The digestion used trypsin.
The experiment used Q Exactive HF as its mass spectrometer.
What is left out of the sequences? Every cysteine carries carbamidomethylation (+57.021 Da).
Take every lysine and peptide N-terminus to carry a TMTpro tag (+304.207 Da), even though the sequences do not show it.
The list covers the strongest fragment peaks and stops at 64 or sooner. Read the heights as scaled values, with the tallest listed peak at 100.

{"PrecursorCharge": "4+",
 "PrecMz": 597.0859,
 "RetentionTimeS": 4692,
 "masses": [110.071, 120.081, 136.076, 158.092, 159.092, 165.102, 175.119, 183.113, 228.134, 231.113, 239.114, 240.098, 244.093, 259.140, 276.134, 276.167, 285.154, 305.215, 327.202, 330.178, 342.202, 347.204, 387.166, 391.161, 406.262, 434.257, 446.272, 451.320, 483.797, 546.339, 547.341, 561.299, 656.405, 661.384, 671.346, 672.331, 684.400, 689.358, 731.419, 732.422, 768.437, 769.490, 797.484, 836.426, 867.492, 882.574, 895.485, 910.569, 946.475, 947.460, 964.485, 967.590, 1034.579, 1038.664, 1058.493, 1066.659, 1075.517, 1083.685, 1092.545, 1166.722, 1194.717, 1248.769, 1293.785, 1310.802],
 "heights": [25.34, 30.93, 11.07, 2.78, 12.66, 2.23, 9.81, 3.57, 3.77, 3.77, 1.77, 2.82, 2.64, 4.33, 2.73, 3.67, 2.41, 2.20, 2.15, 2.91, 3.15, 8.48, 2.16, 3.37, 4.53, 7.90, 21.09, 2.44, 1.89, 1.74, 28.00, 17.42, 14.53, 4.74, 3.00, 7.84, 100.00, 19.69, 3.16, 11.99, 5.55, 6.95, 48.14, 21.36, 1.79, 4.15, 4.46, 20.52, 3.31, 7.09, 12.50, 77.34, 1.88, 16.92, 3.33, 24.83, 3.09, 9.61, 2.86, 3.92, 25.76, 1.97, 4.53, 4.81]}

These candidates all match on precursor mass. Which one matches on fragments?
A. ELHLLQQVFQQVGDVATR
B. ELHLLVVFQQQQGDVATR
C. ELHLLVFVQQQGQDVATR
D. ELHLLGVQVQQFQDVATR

(D)
Matches among the b and y ions: 10 for A, 10 for B, 11 for C and 18 for D.

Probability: 99%
Fragment assignments: 175.119 [y1 +R]; 276.167 [y2 +T]; 347.204 [y3 +A]; 446.272 [y4 +V]; 561.299 [y5 +D]; 689.358 [y6 +Q]; 836.426 [y7 +F]; 964.485 [y8 +Q]; 1092.545 [y9 +Q]; 434.257 [b1 +E]; 547.341 [b2 +L]; 684.400 [b3 +H]; 797.484 [b4 +L]; 910.569 [b5 +L]; 967.590 [b6 +G]; 1066.659 [b7 +V]; 1194.717 [b8 +Q]; 1293.785 [b9 +V]; 158.092 [y1-NH3]; 259.140 [y2-NH3]; 330.178 [y3-NH3]; 165.102 [y3-H2O 2+]; 671.346 [y6-H2O]; 672.331 [y6-NH3]; 946.475 [y8-H2O]; 947.460 [y8-NH3]; 1075.517 [y9-NH3]; 406.262 [a1]; 656.405 [a3]; 769.490 [a4]; 882.574 [a5]; 1038.664 [a7]; 1166.722 [a8]; 228.134 [internal-VQ]; 244.093 [internal-QD]; 276.134 [internal-QF]; 285.154 [internal-GVQ]; 327.202 [internal-VQV]; 391.161 [internal-FQD]; 110.071 [imm H]; 120.081 [imm F]; 305.215 [whole tag]